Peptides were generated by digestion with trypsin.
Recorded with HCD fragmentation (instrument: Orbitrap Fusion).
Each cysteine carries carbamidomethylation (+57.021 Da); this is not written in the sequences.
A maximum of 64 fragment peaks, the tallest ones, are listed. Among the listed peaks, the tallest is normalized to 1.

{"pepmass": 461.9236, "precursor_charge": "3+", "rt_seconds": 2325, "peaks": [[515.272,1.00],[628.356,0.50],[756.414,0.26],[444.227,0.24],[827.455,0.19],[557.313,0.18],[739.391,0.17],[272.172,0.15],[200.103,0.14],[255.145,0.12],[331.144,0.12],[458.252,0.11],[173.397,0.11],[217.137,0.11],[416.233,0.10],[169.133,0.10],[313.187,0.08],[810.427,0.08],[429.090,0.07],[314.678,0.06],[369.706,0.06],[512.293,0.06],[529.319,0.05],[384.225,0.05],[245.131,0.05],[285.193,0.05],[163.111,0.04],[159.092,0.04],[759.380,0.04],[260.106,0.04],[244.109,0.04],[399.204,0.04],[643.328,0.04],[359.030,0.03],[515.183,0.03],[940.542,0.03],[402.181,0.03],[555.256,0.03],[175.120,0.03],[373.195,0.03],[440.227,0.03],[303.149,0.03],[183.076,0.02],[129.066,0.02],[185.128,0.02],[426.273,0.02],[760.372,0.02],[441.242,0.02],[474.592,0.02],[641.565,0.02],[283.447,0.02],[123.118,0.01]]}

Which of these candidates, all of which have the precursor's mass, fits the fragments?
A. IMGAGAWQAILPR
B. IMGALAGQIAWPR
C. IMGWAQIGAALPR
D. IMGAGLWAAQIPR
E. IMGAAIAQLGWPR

E, namely IMGAAIAQLGWPR.

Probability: 99%
What each peak is: 515.27 is y4 | 628.36 is b7 | 756.41 is b8 | 444.23 is b5 | 827.46 is y7 | 557.31 is b6 | 739.39 is b8-NH3 | 272.17 is y2 | 200.10 is internal AQ | 255.15 is y2-NH3 | 331.14 is internal MGAA | 458.25 is y3 | 217.14 is a2 | 416.23 is a5 | 313.19 is internal IAQ | 810.43 is y7-NH3 | 314.68 is y5(2+) | 529.32 is a6 | 384.23 is internal AIAQ | 245.13 is b2 | 159.09 is imm. W | 260.11 is internal MGA | 244.11 is internal GW | 940.54 is y8 | 175.12 is y1 | 373.20 is b4 | 129.07 is internal GA | 185.13 is internal AI | 426.27 is internal IAQL